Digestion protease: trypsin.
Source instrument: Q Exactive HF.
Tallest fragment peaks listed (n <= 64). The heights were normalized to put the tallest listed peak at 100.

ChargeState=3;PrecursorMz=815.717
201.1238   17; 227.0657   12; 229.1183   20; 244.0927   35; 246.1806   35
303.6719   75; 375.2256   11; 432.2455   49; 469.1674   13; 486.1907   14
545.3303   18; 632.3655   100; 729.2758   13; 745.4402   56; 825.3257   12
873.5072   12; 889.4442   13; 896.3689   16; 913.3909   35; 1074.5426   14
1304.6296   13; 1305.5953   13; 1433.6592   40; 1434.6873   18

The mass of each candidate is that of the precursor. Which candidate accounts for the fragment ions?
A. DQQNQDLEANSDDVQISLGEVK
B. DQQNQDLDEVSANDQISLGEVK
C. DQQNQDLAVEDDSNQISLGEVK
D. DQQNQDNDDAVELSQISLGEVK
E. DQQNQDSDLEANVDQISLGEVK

C, DQQNQDLAVEDDSNQISLGEVK.

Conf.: very strong
Peak identities: internal IS (201.1238), b2-NH3+ (227.0657), internal DL (229.1183), b2+ (244.0927), y2+ (246.1806), y3+ (375.2256), y4+ (432.2455), b4-NH3+ (469.1674), b4+ (486.1907), y5+ (545.3303), y6+ (632.3655), b6+ (729.2758), y7+ (745.4402), b7-NH3+ (825.3257), y8+ (873.5072), b8-NH3+ (896.3689), b8+ (913.3909), y12+ (1304.6296), y13+ (1433.6592)